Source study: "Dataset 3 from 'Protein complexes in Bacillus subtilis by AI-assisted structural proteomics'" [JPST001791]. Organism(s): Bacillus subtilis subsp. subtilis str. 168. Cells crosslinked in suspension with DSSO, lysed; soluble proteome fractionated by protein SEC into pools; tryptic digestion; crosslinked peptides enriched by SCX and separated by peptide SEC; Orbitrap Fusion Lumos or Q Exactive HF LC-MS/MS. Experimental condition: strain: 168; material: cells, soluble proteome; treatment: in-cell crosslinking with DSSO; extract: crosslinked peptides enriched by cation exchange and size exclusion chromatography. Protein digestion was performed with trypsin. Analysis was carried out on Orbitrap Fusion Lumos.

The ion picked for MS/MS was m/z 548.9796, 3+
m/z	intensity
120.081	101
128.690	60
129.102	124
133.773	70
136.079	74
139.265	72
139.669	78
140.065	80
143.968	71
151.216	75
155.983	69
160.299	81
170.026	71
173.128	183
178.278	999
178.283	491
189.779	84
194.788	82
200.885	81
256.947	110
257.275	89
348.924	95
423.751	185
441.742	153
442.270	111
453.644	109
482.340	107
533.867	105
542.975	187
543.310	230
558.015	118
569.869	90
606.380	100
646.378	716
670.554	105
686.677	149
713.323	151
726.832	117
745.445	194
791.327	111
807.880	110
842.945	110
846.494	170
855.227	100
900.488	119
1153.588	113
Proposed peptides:
  SIKPLMETVGLTLDK | 60%
  something else | 40%
Precursor neutral mass: 1643.917 Da
Interpreted peaks: [(129.102, "y1-H2O"), (173.128, "a2"), (423.751, "y8^2+"), (441.742, "b8-H2O^2+"), (542.975, "p-H2O^3+"), (543.310, "p-NH3^3+"), (646.378, "y6"), (745.445, "y7"), (846.494, "y8"), (900.488, "b8")]